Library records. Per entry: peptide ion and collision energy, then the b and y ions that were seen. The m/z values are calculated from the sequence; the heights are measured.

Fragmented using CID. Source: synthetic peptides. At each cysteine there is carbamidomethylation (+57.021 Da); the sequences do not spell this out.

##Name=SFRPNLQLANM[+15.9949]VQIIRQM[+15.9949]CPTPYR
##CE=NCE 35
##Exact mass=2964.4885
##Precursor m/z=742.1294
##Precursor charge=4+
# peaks
	235.108|1 = b2
	244.634|2 = b4^2+
	301.656|3 = b5^2+
	317.171|3 = y5^2+
	338.182|2 = y2
	358.198|4 = b6^2+
	391.209|6 = b3
	397.187|3 = y6^2+
	408.859|3 = y9^3+
	422.227|12 = b7^2+
	435.235|4 = y3
	446.553|3 = y10^3+
	470.704|11 = y7^2+
	478.769|19 = b8^2+
	484.248|4 = y11^3+
	488.262|5 = b4
	514.288|33 = b9^2+
	526.934|7 = y12^3+
	536.283|6 = y4
	559.957|9 = y13^3+
	571.309|10 = b10^2+
	602.305|8 = b5
	612.784|40 = y9^2+
	633.336|35 = y5
	644.827|58 = b11^2+
	646.983|23 = y15^3+
	669.326|51 = y10^2+
	670.662|41 = y16^3+
	676.039|27 = b17^3+
	694.361|51 = b12^2+
	708.357|27 = y17^3+
	715.389|33 = b6
	725.050|48 = b18^3+
	725.868|63 = y11^2+
	758.390|12 = b13^2+
	778.394|11 = b19^3+
	788.738|8 = y19^3+
	789.898|100 = y12^2+
	793.366|26 = y6
	810.745|3 = b20^3+
	814.932|21 = b14^2+
	826.752|9 = y20^3+
	839.432|72 = y13^2+
	843.447|23 = b7
	844.427|14 = b21^3+
	859.103|20 = y21^3+
	871.475|30 = b15^2+
	876.778|10 = b22^3+
	911.137|4 = y22^3+
	912.950|24 = y14^2+
	931.133|11 = b23^3+
	940.402|18 = y7
	949.525|9 = b16^2+
	956.531|39 = b8
	960.159|8 = y23^3+
	969.971|85 = y15^2+
	1005.490|38 = y16^2+
	1013.554|15 = b17^2+
	1027.568|21 = b9
	1062.032|28 = y17^2+
	1068.460|8 = y8
	1087.072|2 = b18^2+
	1141.611|3 = b10
	1167.087|5 = b19^2+
	1182.603|3 = y19^2+
	1224.561|2 = y9
	1239.624|3 = y20^2+
	1266.138|2 = b21^2+
	1288.647|1 = b11
	1337.645|1 = y10
	1387.715|1 = b12
$$$$

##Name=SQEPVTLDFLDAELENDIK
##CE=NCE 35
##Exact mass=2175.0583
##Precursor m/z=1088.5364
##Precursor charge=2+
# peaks
	345.140|7 = b3
	489.267|8 = y4
	523.754|2 = y9^2+
	541.262|12 = b5
	618.309|12 = y5
	642.309|7 = b6
	731.393|22 = y6
	755.393|19 = b7
	818.409|7 = y14^2+
	860.436|19 = y7
	867.943|3 = y15^2+
	870.420|8 = b8
	916.470|100 = y16^2+
	931.473|34 = y8
	980.991|25 = y17^2+
	1017.489|10 = b9
	1045.020|5 = y18^2+
	1046.500|58 = y9
	1130.573|12 = b10
	1159.584|32 = y10
	1245.600|10 = b11
	1306.652|42 = y11
	1316.637|8 = b12
	1421.679|93 = y12
	1445.679|12 = b13
	1534.764|29 = y13
	1558.764|7 = b14
	1635.811|44 = y14
	1687.806|7 = b15
	1734.880|2 = y15
	1831.932|34 = y16
	1916.876|7 = b17
$$$$

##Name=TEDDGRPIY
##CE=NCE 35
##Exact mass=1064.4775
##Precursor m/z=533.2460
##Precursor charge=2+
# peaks
	182.081|7 = y1
	231.098|36 = b2
	346.124|7 = b3
	386.167|3 = b7^2+
	392.218|13 = y3
	442.709|34 = b8^2+
	461.151|7 = b4
	482.722|2 = y8^2+
	518.173|3 = b5
	548.319|2 = y4
	605.341|14 = y5
	674.274|18 = b6
	720.367|13 = y6
	835.394|100 = y7
	884.411|22 = b8
$$$$

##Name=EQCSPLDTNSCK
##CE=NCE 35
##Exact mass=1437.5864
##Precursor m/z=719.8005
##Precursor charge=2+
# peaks
	258.108|5 = b2
	307.143|3 = y2
	394.175|3 = y3
	418.139|5 = b3
	505.171|2 = b4
	508.218|15 = y4
	511.235|5 = y9^2+
	591.250|8 = y10^2+
	602.224|5 = b5
	609.266|23 = y5
	655.279|8 = y11^2+
	724.293|2 = y6
	830.335|5 = b7
	837.377|3 = y7
	934.430|100 = y8
	1021.462|37 = y9
	1181.493|18 = y10
$$$$

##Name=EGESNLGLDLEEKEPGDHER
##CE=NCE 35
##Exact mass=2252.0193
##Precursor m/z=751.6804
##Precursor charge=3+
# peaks
	221.114|1 = y3^2+
	307.138|1 = y5^2+
	316.114|1 = b3
	355.664|13 = y6^2+
	441.220|9 = y3
	484.233|6 = y8^2+
	517.189|2 = b5
	548.755|5 = y9^2+
	556.247|3 = y4
	613.269|19 = y5
	630.273|10 = b6
	669.818|17 = y11^2+
	687.294|9 = b7
	707.838|7 = b13^2+
	710.322|31 = y6
	727.331|30 = y12^2+
	772.360|1 = b14^2+
	783.873|15 = y13^2+
	800.378|1 = b8
	812.384|100 = y14^2+
	839.364|5 = y7
	868.926|32 = y15^2+
	906.910|3 = b17^2+
	915.405|5 = b9
	925.948|12 = y16^2+
	967.459|4 = y8
	969.464|17 = y17^2+
	975.440|3 = b18^2+
	1028.490|3 = b10
	1033.985|6 = y18^2+
	1096.502|1 = y9
	1157.532|2 = b11
	1286.575|1 = b12
	1543.712|2 = b14
$$$$

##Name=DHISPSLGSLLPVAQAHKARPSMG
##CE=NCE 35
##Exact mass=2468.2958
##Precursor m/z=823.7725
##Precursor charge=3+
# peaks
	253.093|7 = b2
	366.177|12 = b3
	391.165|2 = y4
	442.232|2 = y8^2+
	453.209|9 = b4
	547.266|2 = y5
	577.298|2 = y11^2+
	609.330|1 = b12^2+
	618.303|5 = y6
	637.294|1 = b6
	658.864|2 = b13^2+
	675.359|7 = y13^2+
	694.383|3 = b14^2+
	731.901|5 = y14^2+
	746.398|4 = y7
	750.378|5 = b7
	758.412|2 = b15^2+
	788.443|6 = y15^2+
	793.930|2 = b16^2+
	807.400|1 = b8
	831.959|2 = y16^2+
	860.470|15 = y17^2+
	862.460|1 = b17^2+
	883.457|3 = y8
	917.012|5 = y18^2+
	926.507|3 = b18^2+
	954.494|2 = y9
	960.528|6 = y19^2+
	962.026|2 = b19^2+
	1007.516|2 = b10
	1009.054|84 = y20^2+
	1040.077|4 = b20^2+
	1052.570|100 = y21^2+
	1082.552|2 = y10
	1088.603|1 = b21^2+
	1109.112|44 = y22^2+
	1120.600|3 = b11
	1153.589|1 = y11
	1349.711|8 = y13
$$$$

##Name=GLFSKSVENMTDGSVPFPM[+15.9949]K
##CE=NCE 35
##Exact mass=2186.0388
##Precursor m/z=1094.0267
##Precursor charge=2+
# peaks
	391.201|34 = y3
	405.213|6 = b4
	533.308|3 = b5
	620.340|6 = b6
	635.322|83 = y5
	655.308|3 = b12^2+
	670.305|3 = y12^2+
	719.409|11 = b7
	734.391|11 = y6
	821.423|3 = y7
	848.451|20 = b8
	878.444|63 = y8
	891.924|3 = y16^2+
	898.930|3 = b17^2+
	935.440|11 = y17^2+
	947.456|6 = b18^2+
	962.494|11 = b9
	993.471|11 = y9
	1008.974|6 = y18^2+
	1020.974|3 = b19^2+
	1065.516|11 = y19^2+
	1194.582|6 = b11
	1225.559|14 = y11
	1309.609|71 = b12
	1339.602|26 = y12
	1366.631|6 = b13
	1453.663|11 = b14
	1468.645|20 = y13
	1552.731|100 = b15
	1567.713|9 = y14
	1654.745|23 = y15
	1796.852|29 = b17
$$$$

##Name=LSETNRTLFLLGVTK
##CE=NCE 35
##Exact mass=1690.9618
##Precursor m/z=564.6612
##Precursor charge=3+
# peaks
	201.123|5 = b2
	389.247|5 = y7^2+
	401.706|5 = b7^2+
	404.250|18 = y4
	431.214|3 = b4
	458.248|24 = b8^2+
	517.334|21 = y5
	531.783|16 = b9^2+
	545.257|47 = b5
	574.364|5 = y10^2+
	588.325|16 = b10^2+
	630.419|18 = y6
	631.385|13 = y11^2+
	644.867|13 = b11^2+
	673.377|5 = b12^2+
	681.909|21 = y12^2+
	701.358|5 = b6
	722.912|5 = b13^2+
	746.430|100 = y13^2+
	773.435|5 = b14^2+
	777.487|47 = y7
	789.946|63 = y14^2+
	802.405|5 = b7
	890.571|3 = y8
	915.489|5 = b8
$$$$

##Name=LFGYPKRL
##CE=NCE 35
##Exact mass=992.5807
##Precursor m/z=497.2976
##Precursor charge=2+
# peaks
	257.179|6 = y4^2+
	261.160|18 = b2
	288.203|3 = y2
	318.181|17 = b3
	338.711|3 = y5^2+
	367.221|30 = y6^2+
	416.298|2 = y3
	431.750|14 = b7^2+
	440.756|100 = y7^2+
	481.245|5 = b4
	513.351|72 = y4
	676.414|8 = y5
	733.436|70 = y6
	862.493|4 = b7
	880.504|3 = y7
$$$$

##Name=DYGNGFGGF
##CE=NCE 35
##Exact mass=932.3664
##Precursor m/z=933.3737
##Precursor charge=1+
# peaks
	279.098|2 = b2
	280.129|2 = y3
	427.198|14 = y4
	450.162|6 = b4
	484.219|29 = y5
	507.183|14 = b5
	598.262|21 = y6
	654.252|94 = b6
	655.283|100 = y7
	711.273|29 = b7
	768.295|50 = b8
	818.347|11 = y8
$$$$

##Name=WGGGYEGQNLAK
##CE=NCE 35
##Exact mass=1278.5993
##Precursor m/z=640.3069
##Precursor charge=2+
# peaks
	218.150|12 = y2
	244.108|8 = b2
	301.130|6 = b3
	331.234|7 = y3
	358.151|6 = b4
	445.277|17 = y4
	461.735|2 = y8^2+
	518.757|7 = y10^2+
	521.214|28 = b5
	547.267|6 = y11^2+
	573.336|8 = y5
	630.357|100 = y6
	650.257|10 = b6
	707.278|2 = b7
	759.400|79 = y7
	835.337|5 = b8
	922.463|22 = y8
	949.380|4 = b9
	979.484|19 = y9
	1036.506|52 = y10
	1062.464|13 = b10
	1093.527|28 = y11
	1133.501|12 = b11
$$$$